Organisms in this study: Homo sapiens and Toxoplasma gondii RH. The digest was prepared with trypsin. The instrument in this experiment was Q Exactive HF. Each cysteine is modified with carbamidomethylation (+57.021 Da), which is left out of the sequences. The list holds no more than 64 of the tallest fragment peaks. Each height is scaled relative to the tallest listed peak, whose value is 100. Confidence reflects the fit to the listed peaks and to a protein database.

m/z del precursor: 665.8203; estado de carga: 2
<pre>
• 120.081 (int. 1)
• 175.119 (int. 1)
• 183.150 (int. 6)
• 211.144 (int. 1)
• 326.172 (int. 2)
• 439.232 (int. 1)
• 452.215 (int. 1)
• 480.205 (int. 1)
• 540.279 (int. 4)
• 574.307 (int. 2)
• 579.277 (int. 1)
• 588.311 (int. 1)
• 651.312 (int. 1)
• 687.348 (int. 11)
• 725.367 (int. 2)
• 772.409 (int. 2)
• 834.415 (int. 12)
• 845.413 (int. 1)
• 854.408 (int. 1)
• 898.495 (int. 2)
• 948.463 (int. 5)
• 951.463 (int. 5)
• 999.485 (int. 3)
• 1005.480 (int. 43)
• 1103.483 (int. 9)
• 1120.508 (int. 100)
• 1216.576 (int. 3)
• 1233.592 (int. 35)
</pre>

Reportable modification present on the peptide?
Negative.

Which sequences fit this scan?
* PIDGNFFTYTR (90%)

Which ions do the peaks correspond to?
immonium F 120.081
y1 175.119
a2 183.150
b2 211.144
b3 326.172
y3 439.232
b5-NH3 480.205
y4 540.279
y5 687.348
y6 834.415
y7 948.463
y8 1005.480
y9-NH3 1103.483
y9 1120.508
y10-NH3 1216.576
y10 1233.592

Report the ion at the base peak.
At m/z 1120.508 the ion is y9, which denotes the last 9 residues (DGNFFTYTR), charge 1+.

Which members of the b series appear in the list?
b2 and b3.

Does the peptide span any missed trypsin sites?
The peptide contains none.

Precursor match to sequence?
The computed m/z is 665.8250; the error is therefore -7.0 ppm.